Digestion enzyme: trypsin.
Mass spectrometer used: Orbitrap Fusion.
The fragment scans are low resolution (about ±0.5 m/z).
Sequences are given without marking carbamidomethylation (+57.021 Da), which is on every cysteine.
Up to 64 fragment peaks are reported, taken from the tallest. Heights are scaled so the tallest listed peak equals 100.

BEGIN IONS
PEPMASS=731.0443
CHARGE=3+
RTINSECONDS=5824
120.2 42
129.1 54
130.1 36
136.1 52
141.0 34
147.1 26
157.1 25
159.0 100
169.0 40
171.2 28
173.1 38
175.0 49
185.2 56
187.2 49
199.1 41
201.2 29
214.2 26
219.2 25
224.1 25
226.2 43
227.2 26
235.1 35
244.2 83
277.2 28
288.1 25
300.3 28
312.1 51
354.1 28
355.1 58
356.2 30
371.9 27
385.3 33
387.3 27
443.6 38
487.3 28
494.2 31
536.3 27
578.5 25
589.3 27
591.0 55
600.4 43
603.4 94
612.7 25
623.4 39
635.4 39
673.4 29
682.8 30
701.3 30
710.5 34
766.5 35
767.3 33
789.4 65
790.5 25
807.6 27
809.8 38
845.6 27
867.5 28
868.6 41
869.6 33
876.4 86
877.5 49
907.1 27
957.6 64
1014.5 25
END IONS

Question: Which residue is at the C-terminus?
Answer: Lysine (K).

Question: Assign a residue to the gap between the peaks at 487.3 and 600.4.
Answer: The residue matching the gap of 113.1 is leucine or isoleucine (L/I), residue mass 113.1.

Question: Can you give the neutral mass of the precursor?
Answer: Subtract 1.00728 from the m/z and multiply the result by 3: 2190.111 Da.

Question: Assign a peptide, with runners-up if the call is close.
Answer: AFRLDWPAGTTVFEIDQPK [0.99]

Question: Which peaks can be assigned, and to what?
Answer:
- 120.2: imm(F)
- 129.1: y1-H2O
- 147.1: y1
- 159.0: imm(W)
- 201.2: b2-H2O
- 219.2: b2
- 244.2: y2
- 487.3: y4
- 589.3: y10++
- 600.4: y5
- 603.4: b5
- 789.4: b6
- 790.5: b6 isotope
- 876.4: y7
- 877.5: y7 isotope
- 957.6: b8
- 1014.5: b9

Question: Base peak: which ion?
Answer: The signal at m/z 159.0 is annotated imm(W): the immonium ion of tryptophan.